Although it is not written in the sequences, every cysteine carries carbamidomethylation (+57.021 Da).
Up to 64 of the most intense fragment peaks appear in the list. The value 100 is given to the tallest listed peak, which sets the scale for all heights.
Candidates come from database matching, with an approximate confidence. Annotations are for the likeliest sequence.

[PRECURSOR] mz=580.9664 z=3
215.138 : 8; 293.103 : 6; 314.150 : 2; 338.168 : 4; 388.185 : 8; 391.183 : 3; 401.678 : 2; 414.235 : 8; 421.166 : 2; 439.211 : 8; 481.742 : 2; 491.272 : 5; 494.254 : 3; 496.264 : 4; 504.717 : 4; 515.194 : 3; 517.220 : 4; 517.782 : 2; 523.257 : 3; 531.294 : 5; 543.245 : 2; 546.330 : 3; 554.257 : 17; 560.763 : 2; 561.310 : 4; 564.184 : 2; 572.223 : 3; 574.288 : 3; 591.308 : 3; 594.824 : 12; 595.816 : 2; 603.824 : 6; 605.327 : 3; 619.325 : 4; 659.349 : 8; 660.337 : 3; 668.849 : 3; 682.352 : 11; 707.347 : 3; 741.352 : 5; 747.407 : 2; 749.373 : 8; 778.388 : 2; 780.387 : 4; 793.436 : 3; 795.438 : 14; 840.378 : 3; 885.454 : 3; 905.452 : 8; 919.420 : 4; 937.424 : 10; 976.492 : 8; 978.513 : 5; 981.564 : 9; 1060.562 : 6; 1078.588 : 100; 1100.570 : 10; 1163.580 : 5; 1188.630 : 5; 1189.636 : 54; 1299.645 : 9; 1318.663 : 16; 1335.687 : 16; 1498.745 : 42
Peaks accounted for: y9 at 1078.588, y12 at 1498.745, y4 at 554.257, y11-NH3 at 1318.663, y11 at 1335.687, y6 at 795.438, y10-H2O^2 at 594.824, y5 at 682.352, y11-H2O^2 at 659.349, b3-H2O at 388.185, a2 at 215.138, y10^2 at 603.824, y10-H2O at 1188.630, y8^2 at 491.272
Possible peptides:
1) EIYEQPSVIKDTYR - confident
Elemental formula: C78H121N19O26
Monoisotopic mass: 1739.8730 Da
Mass error: +2.5 ppm
Share of listed intensity explained: 50%
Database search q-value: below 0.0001
Species: Flavobacterium johnsoniae

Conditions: The specimen is from Flavobacterium johnsoniae. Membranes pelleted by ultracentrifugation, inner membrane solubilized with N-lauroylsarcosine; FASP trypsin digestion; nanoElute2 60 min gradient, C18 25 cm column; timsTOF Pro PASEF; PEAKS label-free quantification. Digest: trypsin. These spectra were measured on timsTOF Pro.